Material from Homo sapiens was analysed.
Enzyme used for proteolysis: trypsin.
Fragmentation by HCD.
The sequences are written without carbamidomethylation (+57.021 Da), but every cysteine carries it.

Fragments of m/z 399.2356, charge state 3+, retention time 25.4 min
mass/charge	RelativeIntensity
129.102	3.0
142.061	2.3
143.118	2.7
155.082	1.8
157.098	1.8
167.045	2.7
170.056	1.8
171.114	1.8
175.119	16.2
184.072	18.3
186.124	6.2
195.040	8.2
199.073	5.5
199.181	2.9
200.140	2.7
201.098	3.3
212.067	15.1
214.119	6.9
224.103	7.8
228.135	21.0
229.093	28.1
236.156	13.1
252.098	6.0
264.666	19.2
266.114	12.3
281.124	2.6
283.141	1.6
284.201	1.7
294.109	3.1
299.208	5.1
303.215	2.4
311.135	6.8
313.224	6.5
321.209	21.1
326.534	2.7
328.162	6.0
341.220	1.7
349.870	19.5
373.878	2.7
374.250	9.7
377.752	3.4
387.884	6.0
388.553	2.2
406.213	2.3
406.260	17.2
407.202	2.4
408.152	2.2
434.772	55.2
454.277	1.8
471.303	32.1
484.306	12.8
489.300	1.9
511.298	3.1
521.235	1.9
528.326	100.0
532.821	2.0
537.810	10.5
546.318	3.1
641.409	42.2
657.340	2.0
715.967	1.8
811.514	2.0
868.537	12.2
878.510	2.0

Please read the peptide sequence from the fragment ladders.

With a charge of 3+, the precursor at m/z 399.2356 amounts to 1194.685 Da as a neutral molecule.

y ions: C-terminus first, starting mass water plus a proton (19.018):
y1 175.119: +156.101 = R
y2 303.215: +128.096 = K
y3 374.250: +71.035 = A
y4 471.303: +97.053 = P
y5 528.326: +57.023 = G
y6 641.409: +113.083 = L/I
y8 811.514: +170.105 = tentatively A + V, or G + L/I, order unknown
y9 868.537: +57.023 = G
The gap from the last y ion to the whole peptide (MH+) is 327.16, which corresponds to a gap, not read here

b ladder, read from the N-terminal end, beginning with a proton (1.007):
b2 229.093: +228.086 = tentatively M + P, or N + N, order unknown
b3 328.162: +99.069 = V

Combined: <gap 228.086>VG<gap 170.105>LGPAKR. These steps give only the mass of each gap. L stands for leucine or isoleucine, which have the same mass.

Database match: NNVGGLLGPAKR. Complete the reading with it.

Gap 228.086 -> NN (228.086)
Gap 170.105 -> GL (170.106)
Total: 1194.683 Da calculated, 1194.685 Da from the precursor.

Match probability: 0.99
Annotated peaks: y1 175.119, y2 303.215, y3 374.250, y4 471.303, y4²⁺ 236.156, y5 528.326, y5²⁺ 264.666, y6 641.409, y6²⁺ 321.209, y7²⁺ 377.752, y8 811.514, y8²⁺ 406.260, y9 868.537, y9²⁺ 434.772, y10²⁺ 484.306, b2 229.093, b3 328.162, b11²⁺ 511.298, y4-NH3 454.277, b2-NH3 212.067, b3-NH3 311.135, a2 201.098, VG-CO internal 129.102, GL-CO internal 143.118, GP internal 155.082, VG internal 157.098, GL internal 171.114, NV-CO internal 186.124, AK internal 200.140, NV internal 214.119, GGL internal 228.135, GGLL internal 341.220